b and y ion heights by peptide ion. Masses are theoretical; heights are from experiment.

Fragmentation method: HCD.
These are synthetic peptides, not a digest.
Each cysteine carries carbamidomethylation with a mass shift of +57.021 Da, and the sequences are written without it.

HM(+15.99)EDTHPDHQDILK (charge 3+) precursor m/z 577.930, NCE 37
147.113 999 y(1)
187.144 51 y(3)^2
260.197 489 y(2)
285.102 326 b(2)
373.281 122 y(3)
377.216 153 y(6)^2
384.142 92 b(6)^2
434.730 51 y(7)^2
483.256 367 y(8)^2
488.308 51 y(4)
490.182 112 b(8)^2
529.171 357 b(4)
558.712 82 b(9)^2
602.309 82 y(10)^2
616.366 122 y(5)
622.741 61 b(10)^2
630.219 316 b(5)
680.255 775 b(11)^2
724.344 82 y(12)^2
753.425 357 y(6)
767.278 194 b(6)
868.452 153 y(7)
965.505 520 y(8)
979.357 102 b(8)

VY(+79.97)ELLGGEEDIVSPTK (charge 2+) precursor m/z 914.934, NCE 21
147.113 20 y(1)
343.105 200 b(2)
345.213 340 y(3)
432.245 639 y(4)
472.148 330 b(3)
531.314 130 y(5)
585.232 549 b(4)
644.398 20 y(6)
698.316 569 b(5)
755.338 140 b(6)
759.425 140 y(7)
812.359 40 b(7)
888.467 100 y(8)
941.402 40 b(8)
1017.510 50 y(9)
1070.444 20 b(9)
1074.531 250 y(10)
1131.553 999 y(11)
1185.471 20 b(10)
1244.637 260 y(12)
1298.555 80 b(11)
1357.721 90 y(13)
1397.624 210 b(12)
1484.656 70 b(13)
1486.764 70 y(14)

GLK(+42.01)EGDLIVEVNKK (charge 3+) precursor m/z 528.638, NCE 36
147.113 90 y(1)
171.113 160 b(2)
275.208 130 y(2)
341.218 250 b(3)
358.719 110 y(6)^2
389.251 250 y(3)
415.261 40 y(7)^2
470.261 80 b(4)
488.319 320 y(4)
617.362 549 y(5)
642.309 140 b(6)
707.401 90 y(12)^2
716.430 999 y(6)
755.393 140 b(7)
829.514 220 y(7)
868.477 30 b(8)
942.598 50 y(8)
1114.647 120 y(10)
1243.689 30 y(11)